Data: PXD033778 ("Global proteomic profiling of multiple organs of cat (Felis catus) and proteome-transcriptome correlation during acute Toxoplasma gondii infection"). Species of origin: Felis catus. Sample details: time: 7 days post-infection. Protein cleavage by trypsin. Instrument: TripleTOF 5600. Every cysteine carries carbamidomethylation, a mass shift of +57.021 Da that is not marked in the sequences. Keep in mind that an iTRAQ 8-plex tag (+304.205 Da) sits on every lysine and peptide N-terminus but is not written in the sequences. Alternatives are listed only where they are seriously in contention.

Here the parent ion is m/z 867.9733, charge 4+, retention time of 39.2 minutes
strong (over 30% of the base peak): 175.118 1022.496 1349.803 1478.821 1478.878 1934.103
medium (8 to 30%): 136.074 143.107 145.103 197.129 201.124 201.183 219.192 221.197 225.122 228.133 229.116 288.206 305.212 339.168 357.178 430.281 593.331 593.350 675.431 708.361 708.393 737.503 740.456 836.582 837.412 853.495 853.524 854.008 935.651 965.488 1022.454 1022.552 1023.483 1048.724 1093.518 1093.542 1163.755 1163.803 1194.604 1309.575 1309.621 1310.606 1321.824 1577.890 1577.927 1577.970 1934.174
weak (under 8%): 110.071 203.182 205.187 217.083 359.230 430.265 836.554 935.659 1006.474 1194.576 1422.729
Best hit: KVVLDGEEVQIDILDTAGQEDYAAIR (99%)
Modified residues: only the fixed ones; Chemical formula: C138[13C]14H250N38[15N]2O51; Theoretical neutral mass: 3467.8609 Da; Precursor mass error: +0.9 ppm; Share of listed intensity explained: 61%; Cleavages seen: 21 of 25; Observed mass: 3467.864 Da; Order not shown by the fragments: G6-E7, I11-D12
Marked peaks:
* 1022.50 = y(9)
* 1478.88 = b(8)
* 1934.10 = b(12)
* 175.12 = y(1)
* 1349.80 = b(7)
* 593.33 = y(5)
* 1163.76 = b(5)
* 1577.93 = b(9)
* 737.50 = b(1)
* 935.65 = b(3)
* 837.41 = y(7)
* 836.58 = b(2)
* 229.12 = int(LD)
* 201.12 = int(LD-CO)
* 357.18 = int(EVQ)
* 339.17 = int(EVQ-H2O)
* 708.36 = y(6)
* 1093.52 = y(10)
* 288.21 = y(2)
* 853.50 = b(10)++
* 965.49 = y(8)
* 228.13 = int(VQ)
* 1309.62 = y(12)
* 430.28 = y(4)
* 305.21 = intact tag
* 1048.72 = b(4)
* 136.07 = imm. Y
* 1321.82 = a(7)
* 1194.58 = y(11)
* 217.08 = int(DT)